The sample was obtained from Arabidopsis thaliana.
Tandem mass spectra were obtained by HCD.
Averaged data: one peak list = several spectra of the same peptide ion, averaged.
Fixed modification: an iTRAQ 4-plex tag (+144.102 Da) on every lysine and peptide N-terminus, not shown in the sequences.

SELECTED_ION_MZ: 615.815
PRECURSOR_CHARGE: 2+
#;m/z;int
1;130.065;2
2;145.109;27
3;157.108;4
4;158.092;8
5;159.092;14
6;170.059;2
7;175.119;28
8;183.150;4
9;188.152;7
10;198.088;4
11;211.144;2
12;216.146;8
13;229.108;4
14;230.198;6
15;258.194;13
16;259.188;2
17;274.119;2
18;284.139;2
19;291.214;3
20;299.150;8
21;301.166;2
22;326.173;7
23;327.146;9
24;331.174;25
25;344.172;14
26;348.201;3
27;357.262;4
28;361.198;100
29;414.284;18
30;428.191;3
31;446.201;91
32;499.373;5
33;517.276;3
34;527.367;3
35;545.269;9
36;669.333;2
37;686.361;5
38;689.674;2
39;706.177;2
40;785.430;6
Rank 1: ADDVPLDWR 0.99
Molecular formula: C52[13C]3H83N14[15N]O17; Bonds covered: 6 of 8; Protein's organism: Arabidopsis thaliana; Order taken from the database: P5-D7
What each peak is: tag ion = 145.109, y1-H2O = 157.108, y1-NH3 = 158.092, imm. W = 159.092, y1 = 175.119, PL-CO internal = 183.150, a1 = 188.152, PL internal = 211.144, b1 = 216.146, PLD internal = 326.173, b2 = 331.174, y2-NH3 = 344.172, y2 = 361.198, b3-H2O = 428.191, b3 = 446.201, a4 = 517.276, b4 = 545.269, y5-NH3 = 669.333, y5 = 686.361, y6 = 785.430